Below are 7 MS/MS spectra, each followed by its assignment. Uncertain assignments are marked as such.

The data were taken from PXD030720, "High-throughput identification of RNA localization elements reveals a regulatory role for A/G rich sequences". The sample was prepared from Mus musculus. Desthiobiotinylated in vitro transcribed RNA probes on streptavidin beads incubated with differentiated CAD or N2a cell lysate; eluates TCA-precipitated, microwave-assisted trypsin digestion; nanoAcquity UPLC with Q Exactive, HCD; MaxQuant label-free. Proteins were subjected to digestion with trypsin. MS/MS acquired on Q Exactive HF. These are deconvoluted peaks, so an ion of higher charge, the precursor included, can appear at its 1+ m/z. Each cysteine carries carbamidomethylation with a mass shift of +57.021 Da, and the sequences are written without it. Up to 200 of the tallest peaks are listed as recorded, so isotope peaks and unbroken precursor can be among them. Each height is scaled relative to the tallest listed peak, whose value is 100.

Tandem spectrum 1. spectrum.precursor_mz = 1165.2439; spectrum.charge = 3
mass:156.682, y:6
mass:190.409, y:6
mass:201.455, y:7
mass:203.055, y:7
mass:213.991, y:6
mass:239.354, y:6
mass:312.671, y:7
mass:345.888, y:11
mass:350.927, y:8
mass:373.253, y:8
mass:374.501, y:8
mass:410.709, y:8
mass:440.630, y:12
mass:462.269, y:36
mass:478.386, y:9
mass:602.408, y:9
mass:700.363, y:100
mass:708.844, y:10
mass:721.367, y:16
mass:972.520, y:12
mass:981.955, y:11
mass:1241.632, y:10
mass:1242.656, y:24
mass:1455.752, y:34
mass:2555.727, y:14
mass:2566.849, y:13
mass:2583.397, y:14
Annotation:
y6 700.363
PPAPV internal 462.269
y12 1242.656
b8 721.367
b14 1241.632
ID: GAMPPAPVPPGTPAPPGPATMM(ox)PDGTLGLTPPTTER (unlikely, 30%); or GAMPPAPVPPGTPAPPGPATM(ox)MPDGTLGLTPPTTER (unlikely, 30%)
Localization is not certain.
Observed mass: 3492.710 Da

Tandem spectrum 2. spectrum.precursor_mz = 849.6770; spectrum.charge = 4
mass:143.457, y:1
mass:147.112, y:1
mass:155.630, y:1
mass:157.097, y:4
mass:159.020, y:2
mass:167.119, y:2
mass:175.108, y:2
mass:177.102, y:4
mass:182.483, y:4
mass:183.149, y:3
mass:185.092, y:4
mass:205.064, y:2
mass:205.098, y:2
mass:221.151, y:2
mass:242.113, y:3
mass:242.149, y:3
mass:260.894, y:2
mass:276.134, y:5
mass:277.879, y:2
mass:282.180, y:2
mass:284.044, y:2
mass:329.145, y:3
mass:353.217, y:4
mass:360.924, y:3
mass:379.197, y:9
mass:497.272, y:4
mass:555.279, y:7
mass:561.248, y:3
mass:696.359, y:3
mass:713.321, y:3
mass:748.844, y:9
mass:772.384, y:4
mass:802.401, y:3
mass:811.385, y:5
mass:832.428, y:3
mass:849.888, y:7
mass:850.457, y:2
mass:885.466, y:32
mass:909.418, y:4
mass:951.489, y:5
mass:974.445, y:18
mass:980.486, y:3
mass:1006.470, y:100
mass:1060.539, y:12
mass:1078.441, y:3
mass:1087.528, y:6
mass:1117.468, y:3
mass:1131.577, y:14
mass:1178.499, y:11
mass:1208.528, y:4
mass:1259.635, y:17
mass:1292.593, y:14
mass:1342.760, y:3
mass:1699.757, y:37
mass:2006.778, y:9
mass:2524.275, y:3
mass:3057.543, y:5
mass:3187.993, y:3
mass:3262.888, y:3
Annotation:
y10 1006.470
b9 885.466
b6-18 555.279
PSALQ internal 497.272
y9 909.418
b8 772.384
PLAA internal 353.217
y12 1208.528
y11^2 561.248
b3-18 282.180
y1 147.112
ID: VSLGDTAQIPSALQGPQATPLAASDPSDSAATTEK (possible, 60%)
Observed mass: 3394.679 Da

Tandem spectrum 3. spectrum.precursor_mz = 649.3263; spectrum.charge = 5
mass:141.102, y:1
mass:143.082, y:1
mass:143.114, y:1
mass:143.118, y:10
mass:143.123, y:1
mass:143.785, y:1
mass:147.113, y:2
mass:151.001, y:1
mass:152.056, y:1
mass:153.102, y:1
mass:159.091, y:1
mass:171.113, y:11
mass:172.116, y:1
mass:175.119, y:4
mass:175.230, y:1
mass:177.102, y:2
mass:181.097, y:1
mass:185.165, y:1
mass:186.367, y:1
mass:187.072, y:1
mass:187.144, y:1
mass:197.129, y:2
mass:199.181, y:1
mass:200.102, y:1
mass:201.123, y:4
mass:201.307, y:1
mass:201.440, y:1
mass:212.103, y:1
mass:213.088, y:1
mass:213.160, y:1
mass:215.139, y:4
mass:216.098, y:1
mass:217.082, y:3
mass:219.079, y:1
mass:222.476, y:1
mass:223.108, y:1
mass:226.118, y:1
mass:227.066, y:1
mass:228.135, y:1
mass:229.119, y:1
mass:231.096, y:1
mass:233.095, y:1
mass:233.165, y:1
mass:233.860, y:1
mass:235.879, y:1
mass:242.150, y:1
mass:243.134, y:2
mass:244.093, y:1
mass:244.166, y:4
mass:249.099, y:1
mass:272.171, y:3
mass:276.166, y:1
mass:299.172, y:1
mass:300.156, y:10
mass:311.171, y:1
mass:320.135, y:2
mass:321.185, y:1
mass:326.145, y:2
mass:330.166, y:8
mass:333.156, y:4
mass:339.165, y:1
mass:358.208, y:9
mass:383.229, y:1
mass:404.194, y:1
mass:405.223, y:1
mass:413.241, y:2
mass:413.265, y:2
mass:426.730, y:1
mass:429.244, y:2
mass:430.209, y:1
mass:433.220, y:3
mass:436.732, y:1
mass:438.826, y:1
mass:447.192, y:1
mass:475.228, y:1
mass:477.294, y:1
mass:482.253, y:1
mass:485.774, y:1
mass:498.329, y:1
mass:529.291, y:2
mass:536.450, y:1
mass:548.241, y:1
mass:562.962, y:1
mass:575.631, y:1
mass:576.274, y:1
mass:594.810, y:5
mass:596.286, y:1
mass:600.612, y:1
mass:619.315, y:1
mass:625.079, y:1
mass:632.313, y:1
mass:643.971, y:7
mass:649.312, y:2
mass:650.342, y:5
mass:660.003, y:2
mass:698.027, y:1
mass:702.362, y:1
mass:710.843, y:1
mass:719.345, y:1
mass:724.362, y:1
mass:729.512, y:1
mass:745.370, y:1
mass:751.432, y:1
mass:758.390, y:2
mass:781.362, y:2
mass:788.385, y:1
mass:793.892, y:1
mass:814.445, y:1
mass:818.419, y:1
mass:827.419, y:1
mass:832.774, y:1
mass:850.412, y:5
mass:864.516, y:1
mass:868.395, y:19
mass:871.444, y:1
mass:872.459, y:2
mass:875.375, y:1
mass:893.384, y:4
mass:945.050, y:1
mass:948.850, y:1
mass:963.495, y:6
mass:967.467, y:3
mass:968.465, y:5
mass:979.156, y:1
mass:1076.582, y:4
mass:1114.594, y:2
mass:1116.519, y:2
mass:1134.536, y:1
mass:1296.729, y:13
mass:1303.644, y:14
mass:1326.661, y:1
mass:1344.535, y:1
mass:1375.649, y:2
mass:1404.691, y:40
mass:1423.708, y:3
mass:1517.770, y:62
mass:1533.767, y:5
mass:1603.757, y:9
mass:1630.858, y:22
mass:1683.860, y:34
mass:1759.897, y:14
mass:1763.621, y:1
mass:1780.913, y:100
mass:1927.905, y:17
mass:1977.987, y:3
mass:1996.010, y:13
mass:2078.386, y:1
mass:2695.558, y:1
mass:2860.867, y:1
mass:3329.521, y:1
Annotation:
y17 1780.913
y16 1683.860
y20 1996.010
EGI internal 300.156
y3 358.208
b9 893.384
b3 333.156
y20-18 1977.987
y14^2 758.390
y1 147.113
b12-18 1116.519
y4 429.244
a2 177.102
b5 475.228
GIGA internal 299.172
IGA internal 242.150
b12 1134.536
APG internal 226.118
b9-18 875.375
b6 576.274
PAFN internal 430.209
b4 404.194
GIG internal 228.135
y12-17^2 619.315
GGT internal 216.098
ID: FGQAATMEGIGAIGGTPPAFNRPAPGAEFAPNK (probable, 90%)
Modifications: none; Source protein: Non-POU domain-containing octamer-binding protein (Nono, Q99K48); Observed mass: 3241.595 Da

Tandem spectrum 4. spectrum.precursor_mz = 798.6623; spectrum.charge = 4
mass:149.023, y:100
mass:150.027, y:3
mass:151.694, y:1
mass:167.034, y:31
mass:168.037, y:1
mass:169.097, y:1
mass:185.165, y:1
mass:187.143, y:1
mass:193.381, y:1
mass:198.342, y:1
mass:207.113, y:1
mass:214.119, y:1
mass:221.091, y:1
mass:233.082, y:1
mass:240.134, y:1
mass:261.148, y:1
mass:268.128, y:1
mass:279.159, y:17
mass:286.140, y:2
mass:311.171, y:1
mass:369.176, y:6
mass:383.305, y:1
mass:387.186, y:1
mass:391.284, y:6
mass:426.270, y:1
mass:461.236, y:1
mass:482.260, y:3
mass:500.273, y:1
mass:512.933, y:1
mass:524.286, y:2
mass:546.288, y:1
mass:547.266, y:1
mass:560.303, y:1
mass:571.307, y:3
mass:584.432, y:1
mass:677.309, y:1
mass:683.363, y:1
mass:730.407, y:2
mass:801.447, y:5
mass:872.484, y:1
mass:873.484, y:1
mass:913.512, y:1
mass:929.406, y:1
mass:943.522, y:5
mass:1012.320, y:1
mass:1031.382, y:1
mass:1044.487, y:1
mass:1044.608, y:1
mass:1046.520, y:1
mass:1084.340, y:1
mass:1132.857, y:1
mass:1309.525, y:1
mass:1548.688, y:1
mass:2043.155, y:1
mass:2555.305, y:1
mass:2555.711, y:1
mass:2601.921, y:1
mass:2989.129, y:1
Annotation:
b4-18 369.176
y11 943.522
y9 801.447
b5-18 482.260
b6 571.307
y8 730.407
b3 286.140
y10 iso1 873.484
b4 387.186
y10 872.484
y6 560.303
y5 461.236
b5 500.273
b3-18 268.128
y25-18^2 1046.520
ID: (ac)-ATATIALQVNGQQGGGSEPAAAAAAAAAAVVAAGDK (probable, 90%)
Modifications: acetylation on the N-terminus; Source protein: Poly(U)-binding-splicing factor PUF60 (Puf60, Q3UEB3); Observed mass: 3190.620 Da

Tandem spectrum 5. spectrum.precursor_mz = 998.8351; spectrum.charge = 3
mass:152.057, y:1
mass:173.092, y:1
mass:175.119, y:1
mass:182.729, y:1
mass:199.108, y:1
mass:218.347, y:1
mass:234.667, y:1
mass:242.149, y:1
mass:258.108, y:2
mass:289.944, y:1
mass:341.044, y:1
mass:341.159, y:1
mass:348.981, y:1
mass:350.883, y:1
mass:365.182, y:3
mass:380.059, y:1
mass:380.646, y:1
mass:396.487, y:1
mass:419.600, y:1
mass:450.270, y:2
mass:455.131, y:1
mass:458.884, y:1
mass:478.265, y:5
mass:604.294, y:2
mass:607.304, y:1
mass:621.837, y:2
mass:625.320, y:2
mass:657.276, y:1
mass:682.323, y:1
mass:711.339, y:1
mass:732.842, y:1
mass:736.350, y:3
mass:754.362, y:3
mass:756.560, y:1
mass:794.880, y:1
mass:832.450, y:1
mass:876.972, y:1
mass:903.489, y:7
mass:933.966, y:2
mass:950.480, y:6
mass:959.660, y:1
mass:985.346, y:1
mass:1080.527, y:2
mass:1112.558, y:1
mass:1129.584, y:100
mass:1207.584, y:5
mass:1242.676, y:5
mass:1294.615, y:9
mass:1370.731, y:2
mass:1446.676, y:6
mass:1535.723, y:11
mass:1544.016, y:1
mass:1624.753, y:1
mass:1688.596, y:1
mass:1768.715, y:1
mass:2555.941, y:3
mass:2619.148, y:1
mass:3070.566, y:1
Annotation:
y10 1129.584
b15-18 1535.723
b12 1294.615
y8 903.489
b9 950.480
b5-18 478.265
y11 1242.676
b11 1207.584
b4-18 365.182
b7 754.362
b7-18 736.350
EQ internal 258.108
y12 1370.731
y11^2 621.837
b6 625.320
y10-17 1112.558
b6-18 607.304
y7 832.450
QL internal 242.149
y1 175.119
TA internal 173.092
a2 199.108
ID: EPVGLEEPVEQSSTAAQLPEATSQELVR (probable, 90%)
Modifications: none; Observed mass: 2993.483 Da

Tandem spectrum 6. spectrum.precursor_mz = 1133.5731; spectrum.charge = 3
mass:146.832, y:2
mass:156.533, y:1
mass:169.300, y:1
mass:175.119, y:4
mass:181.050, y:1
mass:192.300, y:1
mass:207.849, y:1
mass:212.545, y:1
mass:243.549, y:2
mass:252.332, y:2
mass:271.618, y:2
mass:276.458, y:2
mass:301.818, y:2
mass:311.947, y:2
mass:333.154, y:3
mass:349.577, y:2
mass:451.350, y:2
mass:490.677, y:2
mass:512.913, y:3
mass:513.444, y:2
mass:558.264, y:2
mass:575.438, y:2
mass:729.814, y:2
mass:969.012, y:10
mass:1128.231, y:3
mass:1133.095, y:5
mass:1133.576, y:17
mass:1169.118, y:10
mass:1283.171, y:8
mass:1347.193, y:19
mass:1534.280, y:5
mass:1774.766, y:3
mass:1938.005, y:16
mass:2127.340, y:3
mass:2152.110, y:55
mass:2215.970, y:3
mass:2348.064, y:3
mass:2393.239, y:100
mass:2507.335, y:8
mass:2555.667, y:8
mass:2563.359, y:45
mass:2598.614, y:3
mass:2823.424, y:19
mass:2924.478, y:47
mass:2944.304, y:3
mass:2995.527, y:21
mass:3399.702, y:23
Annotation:
y24 2393.239
y21 2152.110
y29 2924.478
y26 2563.359
y30 2995.527
y28 2823.424
parent^3 1133.576
y18^2 969.012
y1 175.119
b3 333.154
b6-18 558.264
ID: FGQAATMEGIGAIGGTPPAFNRPAPGAEFAPNKR (probable, 90%)
Modifications: none; Source protein: Non-POU domain-containing octamer-binding protein (Nono, Q99K48); Observed mass: 3397.697 Da

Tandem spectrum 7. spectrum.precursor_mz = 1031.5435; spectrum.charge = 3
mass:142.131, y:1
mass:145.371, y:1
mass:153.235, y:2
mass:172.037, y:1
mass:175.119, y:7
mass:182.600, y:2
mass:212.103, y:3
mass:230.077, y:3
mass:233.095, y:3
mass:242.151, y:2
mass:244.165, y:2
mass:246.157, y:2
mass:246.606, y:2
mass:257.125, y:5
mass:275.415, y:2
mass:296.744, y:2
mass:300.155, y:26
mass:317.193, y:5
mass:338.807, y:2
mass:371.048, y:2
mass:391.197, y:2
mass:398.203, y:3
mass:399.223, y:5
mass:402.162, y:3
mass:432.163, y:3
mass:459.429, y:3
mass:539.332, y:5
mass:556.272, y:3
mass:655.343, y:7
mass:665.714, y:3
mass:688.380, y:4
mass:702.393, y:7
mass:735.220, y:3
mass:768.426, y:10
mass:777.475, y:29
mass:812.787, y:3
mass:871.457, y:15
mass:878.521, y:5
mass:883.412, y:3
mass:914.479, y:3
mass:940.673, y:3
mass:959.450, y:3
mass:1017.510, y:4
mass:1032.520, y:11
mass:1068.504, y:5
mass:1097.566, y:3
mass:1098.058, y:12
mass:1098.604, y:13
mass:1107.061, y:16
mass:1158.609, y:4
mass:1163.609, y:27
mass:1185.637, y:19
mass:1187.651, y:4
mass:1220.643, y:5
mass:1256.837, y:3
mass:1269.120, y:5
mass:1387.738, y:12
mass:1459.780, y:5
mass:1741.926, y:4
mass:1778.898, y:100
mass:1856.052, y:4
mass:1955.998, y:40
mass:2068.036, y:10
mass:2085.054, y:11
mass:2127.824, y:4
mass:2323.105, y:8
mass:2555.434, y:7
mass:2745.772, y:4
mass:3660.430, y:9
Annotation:
y20 1955.998
y7 777.475
b3 300.155
y11 1185.637
y10 1098.604
y22-17^2 1098.058
y13 1387.738
b7 768.426
b6 655.343
y1 175.119
y3 317.193
b4 399.223
y8 878.521
QGA internal 257.125
y22-18^2 1097.566
PNAATT internal 556.272
y18^2 914.479
y2 246.157
ID: ADIVQQLLQQGASPNAATTSGYTPLHLAAR (probable, 90%)
Modifications: none; Source protein: Ankyrin-3 (Ank3, G5E8K5); Observed mass: 3091.609 Da